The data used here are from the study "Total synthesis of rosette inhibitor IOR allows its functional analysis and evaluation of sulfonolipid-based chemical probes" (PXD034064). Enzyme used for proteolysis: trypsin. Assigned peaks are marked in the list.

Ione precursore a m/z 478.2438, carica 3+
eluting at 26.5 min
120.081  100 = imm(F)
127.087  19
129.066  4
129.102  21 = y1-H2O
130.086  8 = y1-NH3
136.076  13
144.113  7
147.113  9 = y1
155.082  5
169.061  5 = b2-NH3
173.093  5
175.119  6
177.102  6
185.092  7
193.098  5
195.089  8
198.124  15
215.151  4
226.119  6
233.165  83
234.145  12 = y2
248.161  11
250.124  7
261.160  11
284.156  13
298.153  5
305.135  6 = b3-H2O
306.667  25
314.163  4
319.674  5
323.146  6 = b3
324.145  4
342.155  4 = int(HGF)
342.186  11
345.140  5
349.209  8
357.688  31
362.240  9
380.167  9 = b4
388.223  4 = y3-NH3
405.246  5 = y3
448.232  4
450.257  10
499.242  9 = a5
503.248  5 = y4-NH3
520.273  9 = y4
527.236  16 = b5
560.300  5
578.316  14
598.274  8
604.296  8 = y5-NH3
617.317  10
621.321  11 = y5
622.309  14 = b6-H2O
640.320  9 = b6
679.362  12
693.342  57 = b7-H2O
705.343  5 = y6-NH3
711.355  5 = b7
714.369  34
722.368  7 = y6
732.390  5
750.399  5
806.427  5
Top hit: GQHGFIATTDK[+43.0058]SK
Estimated confidence: 0.90
Could also be: none close
Calculated mass: 1431.7106 Da | Mass error: -0.7 ppm | Matched intensity: 43% | Cleavages seen: 10 of 12 | Protein: Fascin (PTSG_05707, F2UAZ6) | Location: 388-400 | Precursor neutral mass: 1431.710 Da